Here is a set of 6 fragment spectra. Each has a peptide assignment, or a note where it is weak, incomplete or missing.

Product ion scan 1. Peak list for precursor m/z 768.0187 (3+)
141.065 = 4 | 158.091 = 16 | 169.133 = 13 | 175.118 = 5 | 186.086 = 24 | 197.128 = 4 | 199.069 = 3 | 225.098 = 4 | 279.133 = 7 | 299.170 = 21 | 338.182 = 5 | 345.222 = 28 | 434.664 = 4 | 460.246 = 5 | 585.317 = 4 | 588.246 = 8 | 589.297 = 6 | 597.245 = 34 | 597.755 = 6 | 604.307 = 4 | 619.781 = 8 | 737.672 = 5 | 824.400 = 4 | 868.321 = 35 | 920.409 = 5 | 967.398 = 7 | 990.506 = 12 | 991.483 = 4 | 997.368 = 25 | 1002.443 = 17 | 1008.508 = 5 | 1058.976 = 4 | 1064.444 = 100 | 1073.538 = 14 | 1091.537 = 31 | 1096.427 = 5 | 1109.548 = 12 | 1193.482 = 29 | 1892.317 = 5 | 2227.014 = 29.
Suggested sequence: NALVSHLDGTTPVC[+305.0682]EDIGR
P(correct): 0.40
Next best: other (confidence 0.60)
Peaks accounted for: 158.091 [a(2)] | 169.133 [int PV-CO] | 175.118 [y(1)] | 186.086 [b(2)] | 197.128 [int PV] | 225.098 [int SH] | 299.170 [b(3)] | 338.182 [int SHL] | 345.222 [y(3)] | 460.246 [y(4)] | 588.246 [y(8)-H2O++] | 589.297 [y(5)] | 597.245 [y(8)++] | 604.307 [b(6)-H2O] | 990.506 [b(10)-H2O] | 991.483 [b(10)-NH3] | 997.368 [y(6)] | 1002.443 [y(16)++] | 1008.508 [b(10)] | 1058.976 [y(17)++] | 1064.444 [b(18)++] | 1091.537 [b(11)-H2O] | 1096.427 [y(7)] | 1109.548 [b(11)] | 1193.482 [y(8)]

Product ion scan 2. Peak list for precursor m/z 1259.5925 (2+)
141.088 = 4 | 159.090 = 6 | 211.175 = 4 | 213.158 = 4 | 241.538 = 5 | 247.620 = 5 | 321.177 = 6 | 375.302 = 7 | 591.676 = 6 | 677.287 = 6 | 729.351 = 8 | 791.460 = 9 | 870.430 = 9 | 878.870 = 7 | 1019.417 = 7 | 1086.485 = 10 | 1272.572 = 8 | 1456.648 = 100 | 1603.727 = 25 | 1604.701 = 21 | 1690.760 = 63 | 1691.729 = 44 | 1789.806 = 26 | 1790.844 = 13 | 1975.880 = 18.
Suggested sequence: VLNDTWVSFPSWSEDSTFVSSK
P(correct): 0.90
Next best: -
Peaks accounted for: 159.090 [imm(W)] | 213.158 [b(2)] | 321.177 [y(3)] | 729.351 [b(6)] | 870.430 [y(8)] | 1086.485 [y(10)] | 1272.572 [y(11)] | 1456.648 [y(13)] | 1603.727 [y(14)] | 1690.760 [y(15)] | 1789.806 [y(16)] | 1975.880 [y(17)]

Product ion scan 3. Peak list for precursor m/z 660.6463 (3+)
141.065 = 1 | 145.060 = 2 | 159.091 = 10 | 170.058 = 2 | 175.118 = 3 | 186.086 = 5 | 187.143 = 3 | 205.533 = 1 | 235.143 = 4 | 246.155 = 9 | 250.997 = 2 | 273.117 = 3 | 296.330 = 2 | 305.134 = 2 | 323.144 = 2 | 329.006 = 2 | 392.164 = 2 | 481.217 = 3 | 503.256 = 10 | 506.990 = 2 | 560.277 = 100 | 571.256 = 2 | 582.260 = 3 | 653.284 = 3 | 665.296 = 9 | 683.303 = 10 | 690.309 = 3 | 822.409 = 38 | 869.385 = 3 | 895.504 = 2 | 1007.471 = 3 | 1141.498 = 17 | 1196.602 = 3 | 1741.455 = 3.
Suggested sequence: unknown

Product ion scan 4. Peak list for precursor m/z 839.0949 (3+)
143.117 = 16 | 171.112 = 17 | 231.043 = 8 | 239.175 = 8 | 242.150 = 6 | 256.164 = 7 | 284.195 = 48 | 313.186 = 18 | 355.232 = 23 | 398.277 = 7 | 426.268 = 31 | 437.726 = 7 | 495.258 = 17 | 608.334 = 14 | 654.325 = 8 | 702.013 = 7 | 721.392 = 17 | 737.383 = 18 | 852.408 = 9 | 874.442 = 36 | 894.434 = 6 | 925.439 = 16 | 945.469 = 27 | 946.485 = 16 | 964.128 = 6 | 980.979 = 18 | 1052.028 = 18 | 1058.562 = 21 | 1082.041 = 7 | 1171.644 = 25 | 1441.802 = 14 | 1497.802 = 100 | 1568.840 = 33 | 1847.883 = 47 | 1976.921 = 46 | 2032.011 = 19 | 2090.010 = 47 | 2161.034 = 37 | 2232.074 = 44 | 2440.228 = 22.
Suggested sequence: GLIAAIC[+305.0682]AGPTALLAHEIGFGSK
P(correct): 0.40
Next best: other (confidence 0.60)
Peaks accounted for: 143.117 [a(2)] | 171.112 [b(2)] | 256.164 [int IAA] | 284.195 [b(3)] | 355.232 [b(4)] | 398.277 [a(5)] | 426.268 [b(5)] | 437.726 [y(8)++] | 495.258 [y(5)] | 608.334 [y(6)] | 737.383 [y(7)] | 874.442 [y(8)] | 945.469 [y(9)] | 1058.562 [y(10)] | 1171.644 [y(11)] | 1497.802 [y(15)] | 1568.840 [y(16)] | 1976.921 [y(17)] | 2090.010 [y(18)] | 2161.034 [y(19)] | 2232.074 [y(20)] | 2440.228 [y(22)-H2O]

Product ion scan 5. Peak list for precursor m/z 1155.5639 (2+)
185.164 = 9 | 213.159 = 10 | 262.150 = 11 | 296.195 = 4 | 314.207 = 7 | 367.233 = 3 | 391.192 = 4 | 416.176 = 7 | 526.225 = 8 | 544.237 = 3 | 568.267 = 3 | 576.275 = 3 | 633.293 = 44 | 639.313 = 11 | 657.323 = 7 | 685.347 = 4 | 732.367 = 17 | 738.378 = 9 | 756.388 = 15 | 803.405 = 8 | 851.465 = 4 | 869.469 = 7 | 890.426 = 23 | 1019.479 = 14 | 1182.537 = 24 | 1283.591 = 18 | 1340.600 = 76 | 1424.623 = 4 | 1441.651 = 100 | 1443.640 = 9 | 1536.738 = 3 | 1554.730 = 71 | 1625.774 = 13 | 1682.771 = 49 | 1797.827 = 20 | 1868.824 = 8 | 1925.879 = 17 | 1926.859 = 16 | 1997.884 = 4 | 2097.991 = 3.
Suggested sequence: LGAEKEQLDQSLNSLHQEVDG
P(correct): 0.50
Next best: other (confidence 0.50)
Peaks accounted for: 738.378 [b(7)-H2O] | 756.388 [b(7)] | 851.465 [b(8)-H2O] | 869.469 [b(8)] | 1424.623 [y(13)-NH3] | 1441.651 [y(13)] | 1536.738 [y(14)-H2O] | 1554.730 [y(14)] | 1682.771 [y(15)]

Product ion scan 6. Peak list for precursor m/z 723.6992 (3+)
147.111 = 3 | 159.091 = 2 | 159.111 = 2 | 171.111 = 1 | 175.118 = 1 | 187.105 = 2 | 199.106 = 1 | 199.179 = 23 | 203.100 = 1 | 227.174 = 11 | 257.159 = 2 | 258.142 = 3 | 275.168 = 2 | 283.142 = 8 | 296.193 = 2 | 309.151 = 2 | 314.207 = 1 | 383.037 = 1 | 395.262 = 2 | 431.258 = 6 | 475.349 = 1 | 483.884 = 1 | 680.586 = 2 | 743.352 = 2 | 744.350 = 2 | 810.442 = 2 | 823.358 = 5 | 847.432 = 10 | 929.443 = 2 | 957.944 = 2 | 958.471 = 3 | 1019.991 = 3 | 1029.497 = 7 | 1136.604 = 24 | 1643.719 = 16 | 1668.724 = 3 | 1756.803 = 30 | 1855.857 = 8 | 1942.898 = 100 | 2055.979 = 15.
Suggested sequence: unidentified

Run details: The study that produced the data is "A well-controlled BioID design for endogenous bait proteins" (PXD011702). Sample source (organism): Homo sapiens. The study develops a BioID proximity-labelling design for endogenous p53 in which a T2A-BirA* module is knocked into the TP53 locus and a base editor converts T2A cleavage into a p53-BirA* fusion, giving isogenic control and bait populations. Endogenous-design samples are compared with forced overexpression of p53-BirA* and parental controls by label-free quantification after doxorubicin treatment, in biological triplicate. Proteolysis: trypsin. MS used: Q Exactive. Charge deconvolution was applied to those fragments whose charge was readable.